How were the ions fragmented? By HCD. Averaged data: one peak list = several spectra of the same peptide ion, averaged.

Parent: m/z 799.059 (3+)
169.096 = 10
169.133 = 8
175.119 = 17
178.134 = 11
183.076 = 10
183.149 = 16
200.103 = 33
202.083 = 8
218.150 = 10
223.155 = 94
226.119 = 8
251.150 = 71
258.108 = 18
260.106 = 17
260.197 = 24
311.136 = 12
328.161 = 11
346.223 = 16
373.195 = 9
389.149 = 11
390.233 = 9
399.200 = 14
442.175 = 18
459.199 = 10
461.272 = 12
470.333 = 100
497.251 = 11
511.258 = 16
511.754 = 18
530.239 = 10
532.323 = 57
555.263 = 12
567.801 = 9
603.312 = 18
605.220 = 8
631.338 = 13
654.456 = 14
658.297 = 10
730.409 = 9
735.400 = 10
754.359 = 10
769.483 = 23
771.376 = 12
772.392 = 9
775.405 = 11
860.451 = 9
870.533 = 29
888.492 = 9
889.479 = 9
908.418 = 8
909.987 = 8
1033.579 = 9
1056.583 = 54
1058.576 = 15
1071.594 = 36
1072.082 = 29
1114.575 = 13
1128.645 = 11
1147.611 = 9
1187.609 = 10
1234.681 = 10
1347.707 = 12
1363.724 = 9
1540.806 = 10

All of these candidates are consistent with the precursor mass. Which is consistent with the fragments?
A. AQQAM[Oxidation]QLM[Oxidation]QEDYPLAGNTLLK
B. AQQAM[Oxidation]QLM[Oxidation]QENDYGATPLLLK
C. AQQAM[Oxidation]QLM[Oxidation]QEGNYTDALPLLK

Option C, AQQAM[Oxidation]QLM[Oxidation]QEGNYTDALPLLK.

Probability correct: 99%
Annotation: 260.197 -> y2 | 470.333 -> y4 | 654.456 -> y6 | 769.483 -> y7 | 870.533 -> y8 | 200.103 -> b2 | 328.161 -> b3 | 399.200 -> b4 | 183.076 -> b2-17 | 311.136 -> b3-17